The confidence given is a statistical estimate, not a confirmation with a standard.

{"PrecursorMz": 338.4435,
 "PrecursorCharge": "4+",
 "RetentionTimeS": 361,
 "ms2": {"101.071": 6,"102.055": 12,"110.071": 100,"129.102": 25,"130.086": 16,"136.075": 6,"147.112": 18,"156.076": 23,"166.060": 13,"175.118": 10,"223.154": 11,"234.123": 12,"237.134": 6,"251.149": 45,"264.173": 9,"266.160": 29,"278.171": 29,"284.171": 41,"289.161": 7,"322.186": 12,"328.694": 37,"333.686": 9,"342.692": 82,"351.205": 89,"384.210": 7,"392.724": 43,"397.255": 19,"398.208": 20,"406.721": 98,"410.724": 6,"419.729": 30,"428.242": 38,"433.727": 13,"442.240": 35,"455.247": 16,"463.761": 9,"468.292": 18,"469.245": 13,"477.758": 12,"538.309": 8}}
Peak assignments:
147.11	y1
284.17	y2
397.26	y3
468.29	y4
278.17	b4^2
342.69	b5^2
406.72	b6^2
442.24	b7^2
477.76	b8^2
129.10	y1-H2O
130.09	y1-NH3
266.16	y2-H2O
538.31	b4-NH3
333.69	b5-H2O^2
398.21	b6-NH3^2
433.73	b7-NH3^2
469.25	b8-NH3^2
223.15	internal LH-CO
251.15	internal LH
322.19	internal ALH
101.07	imm Q
102.06	imm E
110.07	imm H
Putative peptide: RRLEEQAALHK, probability 0.99
PTMs: none; Chemical formula: C57H99N21O17; Mass error: -5.8 ppm; Protein match: Plectin (Plec, Q9QXS1); Organism: Mus musculus; Neutral mass: 1349.745 Da

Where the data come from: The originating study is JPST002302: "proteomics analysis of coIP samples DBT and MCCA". The biological source of the sample is Mus musculus. The sample: genotype: wild type; treatment: anti-MCCA antibody pull-down. Protease used: trypsin. Precursors were fragmented using HCD; instrument: Q Exactive.